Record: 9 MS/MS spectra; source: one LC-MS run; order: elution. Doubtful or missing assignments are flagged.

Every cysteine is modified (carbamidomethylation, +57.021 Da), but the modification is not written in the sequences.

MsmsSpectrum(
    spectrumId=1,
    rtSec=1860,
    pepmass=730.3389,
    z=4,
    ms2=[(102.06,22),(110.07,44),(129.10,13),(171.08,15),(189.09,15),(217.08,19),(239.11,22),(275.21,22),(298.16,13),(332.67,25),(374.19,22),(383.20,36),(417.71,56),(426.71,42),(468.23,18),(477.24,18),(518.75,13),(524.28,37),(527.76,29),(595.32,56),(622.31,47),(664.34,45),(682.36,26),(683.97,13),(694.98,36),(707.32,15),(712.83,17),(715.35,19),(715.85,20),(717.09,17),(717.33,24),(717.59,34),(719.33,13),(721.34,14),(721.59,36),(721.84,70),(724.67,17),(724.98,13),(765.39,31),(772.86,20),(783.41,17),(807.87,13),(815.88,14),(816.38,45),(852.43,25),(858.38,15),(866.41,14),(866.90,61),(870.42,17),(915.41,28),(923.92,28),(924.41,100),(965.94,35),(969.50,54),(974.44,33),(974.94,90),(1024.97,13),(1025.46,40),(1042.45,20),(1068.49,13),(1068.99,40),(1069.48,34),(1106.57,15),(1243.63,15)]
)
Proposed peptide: HTTIAASTSTTDTSDANHHPTTEHEKK, probability 99%
PTMs: none | Molecular formula: C119H188N38O48 | Mass error: -5.9 ppm | Bond coverage: 14 of 26 | Residues the ladder does not order: H1-T2, T3-A5, S14-N17, P20-E25
What each peak is: Imm-E at 102.06 | Imm-H at 110.07 | y1-H2O at 129.10 | ST-H2O internal at 171.08 | ST internal at 189.09 | TD internal at 217.08 | b2 at 239.11 | y2 at 275.21 | b6++ at 298.16 | b7-H2O++ at 332.67 | b8-H2O++ at 383.20 | b9-H2O++ at 426.71 | b10-H2O++ at 477.24 | b5 at 524.28 | b11-H2O++ at 527.76 | b6 at 595.32 | y10++ at 622.31 | b7-H2O at 664.34 | b7 at 682.36 | b8-H2O at 765.39 | b8 at 783.41 | y14++ at 815.88 | b9-H2O at 852.43 | y15++ at 866.41 | b9 at 870.42 | y16-NH3++ at 915.41 | y16++ at 923.92 | y17-NH3++ at 965.94 | y8 at 969.50 | y17++ at 974.44 | y18++ at 1024.97 | y19++ at 1068.49 | y9 at 1106.57 | y10 at 1243.63

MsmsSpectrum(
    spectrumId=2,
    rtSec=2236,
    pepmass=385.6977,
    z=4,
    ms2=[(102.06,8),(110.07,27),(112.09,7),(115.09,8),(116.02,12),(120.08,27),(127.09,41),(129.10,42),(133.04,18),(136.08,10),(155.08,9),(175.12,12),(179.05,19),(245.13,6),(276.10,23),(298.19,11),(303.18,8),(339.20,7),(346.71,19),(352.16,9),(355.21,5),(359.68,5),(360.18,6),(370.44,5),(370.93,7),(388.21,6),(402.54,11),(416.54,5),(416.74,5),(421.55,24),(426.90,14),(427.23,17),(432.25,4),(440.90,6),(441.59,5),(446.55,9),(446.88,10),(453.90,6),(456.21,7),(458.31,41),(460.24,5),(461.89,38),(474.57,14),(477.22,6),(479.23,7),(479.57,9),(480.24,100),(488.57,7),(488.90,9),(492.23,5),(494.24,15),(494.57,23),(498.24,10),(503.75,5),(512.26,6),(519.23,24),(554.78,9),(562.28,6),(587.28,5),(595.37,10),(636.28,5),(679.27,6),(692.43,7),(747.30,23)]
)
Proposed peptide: TCRVCGNPHGLIR, probability 99%
PTMs: only the fixed ones | Molecular formula: C62H106N24O18S2 | Mass error: +3.8 ppm | Bond coverage: 8 of 12 | Residues the ladder does not order: R3-V4, G6-N7, G10-I12
What each peak is: Imm-H at 110.07 | Imm-R-NH3 at 112.09 | Imm-C(cam) at 133.04 | y1 at 175.12 | y5++ at 298.19 | y6++ at 346.71 | y11+++ at 426.90 | y11+++ 13C at 427.23 | y8++ at 432.25 | y4 at 458.31 | y12+++ at 480.24 | y9-NH3++ at 503.75 | y9++ at 512.26 | y5 at 595.37 | y6 at 692.43

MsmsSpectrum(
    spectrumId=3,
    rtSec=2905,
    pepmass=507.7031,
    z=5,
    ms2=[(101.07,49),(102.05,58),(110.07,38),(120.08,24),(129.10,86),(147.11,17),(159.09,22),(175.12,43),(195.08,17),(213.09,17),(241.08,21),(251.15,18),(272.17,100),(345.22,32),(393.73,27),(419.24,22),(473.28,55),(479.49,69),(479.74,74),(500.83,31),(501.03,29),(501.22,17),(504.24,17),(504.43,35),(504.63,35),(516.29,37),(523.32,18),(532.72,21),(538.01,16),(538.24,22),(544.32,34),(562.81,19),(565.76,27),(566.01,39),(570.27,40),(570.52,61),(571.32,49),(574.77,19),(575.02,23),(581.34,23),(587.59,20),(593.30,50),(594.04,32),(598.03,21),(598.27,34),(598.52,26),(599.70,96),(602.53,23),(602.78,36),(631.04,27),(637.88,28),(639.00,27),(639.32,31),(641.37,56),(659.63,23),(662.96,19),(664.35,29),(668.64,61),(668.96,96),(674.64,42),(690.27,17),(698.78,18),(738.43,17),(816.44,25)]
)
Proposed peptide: KAPAQQIKPAQLPSKPLPPAQAVR, probability 90%
PTMs: none | Molecular formula: C115H196N34O30 | Mass error: -2.6 ppm | Bond coverage: 8 of 23 | Residues the ladder does not order: K1-Q11, P13-L17, A22-V23
What each peak is: Imm-Q at 101.07 | y1 at 175.12 | y3 at 345.22 | y4 at 473.28 | y5 at 544.32 | b11++ at 581.34 | b17+++ at 599.70 | b12++ at 637.88 | y6 at 641.37 | y7 at 738.43

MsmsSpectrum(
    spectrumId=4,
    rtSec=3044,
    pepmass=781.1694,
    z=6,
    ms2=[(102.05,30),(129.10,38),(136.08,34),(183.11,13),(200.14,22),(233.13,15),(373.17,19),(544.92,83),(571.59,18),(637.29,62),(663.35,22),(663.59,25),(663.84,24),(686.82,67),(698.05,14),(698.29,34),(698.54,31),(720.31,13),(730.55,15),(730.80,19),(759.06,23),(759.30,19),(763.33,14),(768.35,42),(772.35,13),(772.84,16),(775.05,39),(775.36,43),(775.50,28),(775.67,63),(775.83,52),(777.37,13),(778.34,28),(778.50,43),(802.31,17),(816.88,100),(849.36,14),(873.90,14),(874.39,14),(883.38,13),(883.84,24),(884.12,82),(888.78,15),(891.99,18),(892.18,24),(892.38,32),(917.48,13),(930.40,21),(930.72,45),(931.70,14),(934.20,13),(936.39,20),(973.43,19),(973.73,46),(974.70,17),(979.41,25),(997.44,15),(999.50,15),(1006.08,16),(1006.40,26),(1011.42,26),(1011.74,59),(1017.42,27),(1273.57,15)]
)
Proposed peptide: QVEEETREKEEEHQEQHEEEEDENPYVFEEDKDFSTR, probability 60%
What each peak is: Imm-E at 102.05 | Imm-Y at 136.08 | a2 at 200.14 | EDK internal at 373.17 | y13+++ at 544.92 | y10++ at 637.29 | y11++ at 686.82 | y12++ at 768.35 | p-NH3^6 at 778.34 | p-NH3^6 13C at 778.50 | y13++ at 816.88 | y14++ at 873.90 | b22+++ at 936.39 | b23+++ at 979.41 | b24+++ at 1017.42 | y10 at 1273.57

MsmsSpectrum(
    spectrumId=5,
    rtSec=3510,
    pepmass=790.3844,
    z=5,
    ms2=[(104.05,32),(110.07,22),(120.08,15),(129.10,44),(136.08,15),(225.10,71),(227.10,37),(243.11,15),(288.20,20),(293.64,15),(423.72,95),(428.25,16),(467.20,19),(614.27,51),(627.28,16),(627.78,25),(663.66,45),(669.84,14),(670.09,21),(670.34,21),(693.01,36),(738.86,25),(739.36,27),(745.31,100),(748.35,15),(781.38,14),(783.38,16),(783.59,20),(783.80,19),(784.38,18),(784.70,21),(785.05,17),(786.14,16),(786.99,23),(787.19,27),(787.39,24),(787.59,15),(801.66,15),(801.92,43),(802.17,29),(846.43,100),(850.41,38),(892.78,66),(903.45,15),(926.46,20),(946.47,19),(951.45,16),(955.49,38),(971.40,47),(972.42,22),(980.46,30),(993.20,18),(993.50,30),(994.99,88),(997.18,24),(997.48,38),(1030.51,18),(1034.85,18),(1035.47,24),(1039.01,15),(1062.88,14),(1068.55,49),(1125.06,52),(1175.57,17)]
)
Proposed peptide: SHNQFMPELSTPTKTPYPSTNIHDQHLPQQSSATK, probability 90%
PTMs: none | Molecular formula: C171H263N49O57S | Mass error: -1.3 ppm | Bond coverage: 15 of 34 | Residues the ladder does not order: S1-H2, N3-Q4, P7-E8, L9-S10, P12-K14, P16-Y17, S19-I22, D24-Q25, H26-L27, P28-K35
What each peak is: Imm-M at 104.05 | Imm-H at 110.07 | Imm-F at 120.08 | y1-H2O at 129.10 | Imm-Y at 136.08 | b2 at 225.10 | PE internal at 227.10 | NQ internal at 243.11 | y8++ at 423.72 | TPTK internal at 428.25 | b4 at 467.20 | b5 at 614.27 | b11-H2O++ at 627.78 | y18+++ at 663.66 | y12++ at 670.34 | y13++ at 738.86 | y13++ 13C at 739.36 | b6 at 745.31 | y8 at 846.43 | b15++ at 850.41 | y24+++ at 892.78 | y25+++ at 926.46 | y17++ at 946.47 | b25+++ at 951.45 | b8 at 971.40 | b17++ at 980.46 | y18++ at 994.99 | y20++ at 1125.06 | y21++ at 1175.57

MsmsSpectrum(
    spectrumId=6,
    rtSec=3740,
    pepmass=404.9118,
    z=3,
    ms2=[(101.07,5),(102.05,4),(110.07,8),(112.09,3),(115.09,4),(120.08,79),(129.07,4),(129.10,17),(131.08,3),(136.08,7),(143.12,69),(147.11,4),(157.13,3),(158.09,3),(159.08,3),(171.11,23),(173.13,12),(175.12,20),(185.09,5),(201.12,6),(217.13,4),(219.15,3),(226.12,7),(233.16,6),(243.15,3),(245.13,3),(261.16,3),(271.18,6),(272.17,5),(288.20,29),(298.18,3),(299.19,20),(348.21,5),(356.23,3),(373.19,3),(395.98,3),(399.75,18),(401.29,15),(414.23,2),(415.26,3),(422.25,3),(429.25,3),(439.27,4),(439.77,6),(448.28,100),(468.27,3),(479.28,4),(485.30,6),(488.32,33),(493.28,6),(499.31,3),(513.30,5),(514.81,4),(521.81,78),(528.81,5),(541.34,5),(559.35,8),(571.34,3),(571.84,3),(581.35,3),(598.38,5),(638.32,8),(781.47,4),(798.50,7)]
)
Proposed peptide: AVFPSIIGRPR, probability 99%
PTMs: none | Molecular formula: C56H93N17O13 | Mass error: -0.3 ppm | Bond coverage: 9 of 10 | Residues the ladder does not order: G8-R9
What each peak is: Imm-R-NH3 at 112.09 | Imm-F at 120.08 | a2 at 143.12 | y1-NH3 at 158.09 | b2 at 171.11 | SI-CO internal at 173.13 | y1 at 175.12 | PS internal at 185.09 | SI internal at 201.12 | FP-CO internal at 217.13 | FP internal at 245.13 | y2 at 272.17 | PSI internal at 298.18 | y8+++ at 299.19 | y9+++ at 348.21 | y6++ at 356.23 | y7++ at 399.75 | y8-H2O++ at 439.27 | y8-NH3++ at 439.77 | y8++ at 448.28 | y4-NH3 at 468.27 | y4 at 485.30 | y9-NH3++ at 513.30 | y9++ at 521.81 | y10++ at 571.34 | y10++ 13C at 571.84 | y5-NH3 at 581.35 | y5 at 598.38 | y7-NH3 at 781.47 | y7 at 798.50

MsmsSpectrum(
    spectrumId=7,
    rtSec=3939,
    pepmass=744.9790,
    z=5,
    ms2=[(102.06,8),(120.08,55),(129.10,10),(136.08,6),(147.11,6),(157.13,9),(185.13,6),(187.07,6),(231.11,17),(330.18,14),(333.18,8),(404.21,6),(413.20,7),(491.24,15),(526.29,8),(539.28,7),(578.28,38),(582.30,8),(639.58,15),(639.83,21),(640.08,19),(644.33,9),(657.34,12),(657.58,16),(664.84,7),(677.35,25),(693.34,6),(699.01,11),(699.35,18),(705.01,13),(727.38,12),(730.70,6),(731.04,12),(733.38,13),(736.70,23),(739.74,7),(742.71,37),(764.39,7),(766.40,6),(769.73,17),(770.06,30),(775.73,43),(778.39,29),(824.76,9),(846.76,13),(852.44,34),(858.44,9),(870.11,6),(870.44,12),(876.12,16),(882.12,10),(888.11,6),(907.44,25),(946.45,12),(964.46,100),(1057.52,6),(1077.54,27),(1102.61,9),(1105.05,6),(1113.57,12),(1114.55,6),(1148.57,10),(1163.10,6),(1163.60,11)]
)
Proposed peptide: QYAQKPKPSEGNPQKEGTGSIVFTAIGETVSSAGEK, probability 90%
PTMs: none | Molecular formula: C161H258N44O57 | Mass error: -1.5 ppm | Bond coverage: 16 of 35 | Residues the ladder does not order: Q1-N12, P13-S20, G34-E35
What each peak is: Imm-E at 102.06 | Imm-F at 120.08 | y1-H2O at 129.10 | Imm-Y at 136.08 | y1 at 147.11 | AI-CO internal at 157.13 | AI internal at 185.13 | EG internal at 187.07 | y3 at 333.18 | y4 at 404.21 | y5 at 491.24 | y11++ at 539.28 | y6 at 578.28 | b12++ at 664.84 | y7 at 677.35 | b6-NH3 at 699.35 | b20+++ at 705.01 | b21+++ at 742.71 | b22+++ at 775.73 | y8 at 778.39 | b23+++ at 824.76 | b24+++ at 858.44 | b25+++ at 882.12 | y9 at 907.44 | y10-H2O at 946.45 | y10 at 964.46 | y11 at 1077.54 | b21-NH3++ at 1105.05 | b21++ at 1113.57 | y12 at 1148.57 | b22++ at 1163.10 | b22++ 13C at 1163.60

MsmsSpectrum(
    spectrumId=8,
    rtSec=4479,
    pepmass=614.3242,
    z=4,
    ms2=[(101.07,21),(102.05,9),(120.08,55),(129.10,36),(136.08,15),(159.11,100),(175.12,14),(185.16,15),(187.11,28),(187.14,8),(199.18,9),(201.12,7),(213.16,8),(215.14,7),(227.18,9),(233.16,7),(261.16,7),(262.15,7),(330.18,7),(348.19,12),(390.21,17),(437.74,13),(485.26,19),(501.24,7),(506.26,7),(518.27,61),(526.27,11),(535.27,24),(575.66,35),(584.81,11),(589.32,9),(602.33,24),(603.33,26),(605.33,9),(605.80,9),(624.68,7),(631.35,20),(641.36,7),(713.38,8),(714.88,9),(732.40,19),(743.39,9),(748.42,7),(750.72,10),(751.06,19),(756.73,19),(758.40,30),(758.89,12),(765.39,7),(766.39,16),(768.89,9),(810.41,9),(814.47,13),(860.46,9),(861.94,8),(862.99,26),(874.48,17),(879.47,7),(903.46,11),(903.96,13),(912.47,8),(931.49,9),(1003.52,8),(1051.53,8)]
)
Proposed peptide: SVSDADIRKYQLFAQTLQQSR, probability 90%
PTMs: none | Molecular formula: C106H172N32O35 | Mass error: +0.6 ppm | Bond coverage: 9 of 20 | Residues the ladder does not order: S1-V2, S3-F13
What each peak is: Imm-Q at 101.07 | Imm-F at 120.08 | Imm-Y at 136.08 | a2 at 159.11 | y1 at 175.12 | b2 at 187.11 | TL-CO internal at 187.14 | TL internal at 215.14 | LF-CO internal at 233.16 | LF internal at 261.16 | y2 at 262.15 | y3 at 390.21 | y4-NH3 at 501.24 | y4 at 518.27 | y5 at 631.35 | y6 at 732.40 | y19+++ at 756.73 | y7 at 860.46 | b15++ at 861.94 | b16-H2O++ at 903.46 | b16-NH3++ at 903.96 | b16++ at 912.47 | y8 at 931.49

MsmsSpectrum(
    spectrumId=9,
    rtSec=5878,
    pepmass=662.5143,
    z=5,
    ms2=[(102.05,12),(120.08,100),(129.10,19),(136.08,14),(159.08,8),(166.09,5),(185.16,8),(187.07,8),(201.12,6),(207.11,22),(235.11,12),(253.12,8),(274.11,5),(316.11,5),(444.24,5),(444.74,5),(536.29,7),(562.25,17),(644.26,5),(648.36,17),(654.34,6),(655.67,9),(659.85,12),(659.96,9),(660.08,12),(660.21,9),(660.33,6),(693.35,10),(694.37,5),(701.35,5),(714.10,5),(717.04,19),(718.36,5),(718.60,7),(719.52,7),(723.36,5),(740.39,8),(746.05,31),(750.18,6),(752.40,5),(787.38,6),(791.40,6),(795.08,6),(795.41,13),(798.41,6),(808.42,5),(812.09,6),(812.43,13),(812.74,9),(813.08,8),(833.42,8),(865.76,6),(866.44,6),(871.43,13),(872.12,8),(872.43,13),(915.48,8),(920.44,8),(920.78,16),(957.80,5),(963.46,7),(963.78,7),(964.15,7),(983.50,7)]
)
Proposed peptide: FSGEEFDNFSALAEKLRSDYDFGHTLNAK, probability 90%
PTMs: none | Molecular formula: C148H214N38O49 | Mass error: -2.1 ppm | Bond coverage: 10 of 28 | Residues the ladder does not order: F1-S2, G3-E4, D7-N8, A13-D21, F22-K29
What each peak is: Imm-E at 102.05 | Imm-F at 120.08 | y1-H2O at 129.10 | Imm-Y at 136.08 | y2-NH3 at 201.12 | a2 at 207.11 | b2 at 235.11 | GEE internal at 316.11 | y8++ at 444.24 | y8++ 13C at 444.74 | y17+++ at 655.67 | y18+++ at 693.35 | y19+++ at 717.04 | y20+++ at 746.05 | y21+++ at 795.08 | y21+++ 13C at 795.41 | y23+++ at 871.43 | y24+++ at 920.44 | y24+++ 13C at 920.78 | y25+++ at 963.46

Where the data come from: Conditions of this sample: material: tempeh; extract: SDS lysate, S-Trap tryptic peptides. Proteolysis was carried out with trypsin. Mass spectrometer: Orbitrap Exploris 480. Fragmentation method: HCD.